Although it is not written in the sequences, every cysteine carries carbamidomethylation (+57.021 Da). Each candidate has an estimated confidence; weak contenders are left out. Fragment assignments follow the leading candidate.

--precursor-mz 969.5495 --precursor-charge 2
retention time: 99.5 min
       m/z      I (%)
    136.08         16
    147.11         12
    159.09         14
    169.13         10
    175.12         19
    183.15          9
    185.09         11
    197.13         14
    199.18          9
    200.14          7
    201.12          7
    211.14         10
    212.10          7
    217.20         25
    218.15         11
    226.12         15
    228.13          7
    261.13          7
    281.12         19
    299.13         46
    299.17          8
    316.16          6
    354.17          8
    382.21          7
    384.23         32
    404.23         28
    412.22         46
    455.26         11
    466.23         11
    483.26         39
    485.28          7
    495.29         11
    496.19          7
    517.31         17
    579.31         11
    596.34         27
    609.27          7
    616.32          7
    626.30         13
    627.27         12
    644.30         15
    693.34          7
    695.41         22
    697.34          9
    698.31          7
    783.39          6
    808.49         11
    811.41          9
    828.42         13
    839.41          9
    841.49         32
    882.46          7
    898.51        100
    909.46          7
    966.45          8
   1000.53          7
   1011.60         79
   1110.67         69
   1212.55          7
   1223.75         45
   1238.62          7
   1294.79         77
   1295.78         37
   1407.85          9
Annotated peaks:
147.11: y1
218.15: y2
404.23: y3
517.31: y4
841.49: y7
898.51: y8
1011.60: y9
1110.67: y10
1223.75: y11
1294.79: y12
644.30: b6
828.42: b8
200.14: y2-H2O
201.12: y2-NH3
626.30: b6-H2O
627.27: b6-NH3
697.34: b7-H2O
698.31: b7-NH3
811.41: b8-NH3
616.32: a6
185.09: PS internal
212.10: PN internal
228.13: NI internal
281.12: PSN-H2O internal
299.13: PSN internal
299.17: NIA internal
382.21: LGPN internal
412.22: PSNI internal
483.26: PSNIA internal
159.09: W immonium
Leading candidate: MTPSNIAIVLGPNLLWAK
Estimated confidence: 0.99
Close rivals: none found
Calculated monoisotopic mass: 1937.0808 Da
Precursor mass error: +1.9 ppm
Matched intensity: 65%
Backbone bonds with an ion: 10 of 17
Precursor neutral mass: 1937.084 Da
Residues whose order the peaks leave open: M1-I6, P12-L14

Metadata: Source species: Mus musculus. Sample conditions: strain: C57BL/6; material: jejunum enterocytes. Peptides were produced with trypsin as the protease. Fragmentation type: HCD.